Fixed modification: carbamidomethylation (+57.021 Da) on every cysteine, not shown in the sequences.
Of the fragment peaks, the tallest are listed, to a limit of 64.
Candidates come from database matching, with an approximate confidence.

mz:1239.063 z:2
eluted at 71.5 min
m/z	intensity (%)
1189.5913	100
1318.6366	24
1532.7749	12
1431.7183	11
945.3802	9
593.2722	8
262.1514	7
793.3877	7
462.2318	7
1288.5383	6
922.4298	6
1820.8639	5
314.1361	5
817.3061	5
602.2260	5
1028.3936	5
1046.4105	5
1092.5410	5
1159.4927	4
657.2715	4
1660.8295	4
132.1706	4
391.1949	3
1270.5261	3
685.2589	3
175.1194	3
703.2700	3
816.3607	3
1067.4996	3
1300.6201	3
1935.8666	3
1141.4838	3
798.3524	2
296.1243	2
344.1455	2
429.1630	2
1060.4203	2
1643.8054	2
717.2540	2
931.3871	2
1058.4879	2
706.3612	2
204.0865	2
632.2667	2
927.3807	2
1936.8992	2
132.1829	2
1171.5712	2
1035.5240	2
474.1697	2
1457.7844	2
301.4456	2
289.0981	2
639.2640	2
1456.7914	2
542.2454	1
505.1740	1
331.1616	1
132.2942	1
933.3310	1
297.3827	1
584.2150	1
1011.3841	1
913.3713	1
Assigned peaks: y1 (175.1194), y2 (262.1514), int(CQ) (289.0981), int(DPT-H2O) (296.1243), int(DPT) (314.1361), b3 (344.1455), y3 (391.1949), int(DDPT) (429.1630), y4 (462.2318), int(PTDC) (474.1697), int(TDCQ) (505.1740), b5 (542.2454), y5 (593.2722), int(PTDCQ) (602.2260), b6-H2O (639.2640), b6 (657.2715), int(PTDCQT) (703.2700), y6 (706.3612), y7 (793.3877), b7 (817.3061), y8 (922.4298), b9-H2O (1028.3936), y9 (1035.5240), b9 (1046.4105), y19-H2O++ (1058.4879), y19++ (1067.4996), y10 (1092.5410), b10-H2O (1141.4838), b10 (1159.4927), y11-H2O (1171.5712), y11 (1189.5913), b11-H2O (1270.5261), b11 (1288.5383), y12-H2O (1300.6201), y12 (1318.6366), y13 (1431.7183), y14 (1532.7749), y15-NH3 (1643.8054), y15 (1660.8295), y16 (1820.8639), y17 (1935.8666)
Possible identities:
1) IDDPTDCQTLEPGLESIMAESR (0.99)
Modified residues: only the fixed ones
Calculated mass: 2476.1098 Da
Matched intensity: 85%
Cleavages seen: 18 of 21
Organism: Danio rerio
Order taken from the database: I1-D3, P4-T5

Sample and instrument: The biological source of the sample is Danio rerio. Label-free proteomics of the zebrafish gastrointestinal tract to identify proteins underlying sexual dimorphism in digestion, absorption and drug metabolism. Sample conditions: material: gastrointestinal tract. Digested with trypsin. Precursors were fragmented using HCD; instrument: Q Exactive HF.